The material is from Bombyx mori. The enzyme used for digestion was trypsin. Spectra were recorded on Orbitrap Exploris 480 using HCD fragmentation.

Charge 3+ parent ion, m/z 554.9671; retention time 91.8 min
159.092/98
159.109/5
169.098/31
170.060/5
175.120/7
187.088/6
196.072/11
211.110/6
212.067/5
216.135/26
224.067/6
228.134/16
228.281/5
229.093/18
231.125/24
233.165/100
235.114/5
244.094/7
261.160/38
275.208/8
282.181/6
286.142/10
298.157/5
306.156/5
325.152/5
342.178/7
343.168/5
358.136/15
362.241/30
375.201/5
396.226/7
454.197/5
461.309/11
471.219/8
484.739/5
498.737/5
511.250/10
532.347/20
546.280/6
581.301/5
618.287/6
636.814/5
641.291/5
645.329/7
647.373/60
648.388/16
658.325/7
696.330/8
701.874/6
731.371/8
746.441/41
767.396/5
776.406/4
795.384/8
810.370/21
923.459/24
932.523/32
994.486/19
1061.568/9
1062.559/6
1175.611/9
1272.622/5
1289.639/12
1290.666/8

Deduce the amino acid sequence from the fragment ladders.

Precursor m/z = 554.9671, charge = 3+, neutral mass = 1661.879 Da.

y series, C-terminal residue first, counted from water plus a proton (19.018):
y2 275.208: +256.190 = tentatively K + K
y3 362.241: +87.033 = S
y4 461.309: +99.068 = V
y5 532.347: +71.038 = A
y6 647.373: +115.026 = D
y7 746.441: +99.068 = V
y8 932.523: +186.082 = W
y9 1061.568: +129.045 = E
y10 1175.611: +114.043 = N
y11 1289.639: +114.028 = N
Interval from the last y ion to the full peptide (MH+): 373.25 = an unread stretch

Series: b; read from: N-terminus; start: a proton (1.007):
b2 261.160: +260.153 = a mass that would fit F + L/I
b 731.371: +470.211 = an unread stretch

b 261.160 plus y 1289.639 differs from the neutral mass plus two protons by 113.10 = L/I

Putting the steps together: [260.153 Da]LNNEWVDAVS[256.190 Da]. This is not a full sequence. L = Leu or Ile.

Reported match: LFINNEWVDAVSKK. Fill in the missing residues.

LF accounts for the 260.153 gap (calc. 260.152).
KK accounts for the 256.190 gap (calc. 256.190).
The peptide's calculated mass is 1661.878 Da.

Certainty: very high, 99%
Fragment assignments:
- 275.208: y2
- 362.241: y3
- 461.309: y4
- 532.347: y5
- 647.373: y6
- 746.441: y7
- 932.523: y8
- 1061.568: y9
- 1175.611: y10
- 1289.639: y11
- 645.329: y11(2+)
- 701.874: y12(2+)
- 261.160: b2
- 731.371: b6
- 1272.622: y11-NH3
- 636.814: y11-NH3(2+)
- 233.165: a2
- 216.135: internal SK
- 228.134: internal IN
- 229.093: internal NN
- 244.094: internal NE
- 286.142: internal VDA
- 342.178: internal INN
- 358.136: internal NNE
- 375.201: internal FIN
- 471.219: internal INNE
- 159.092: imm(W)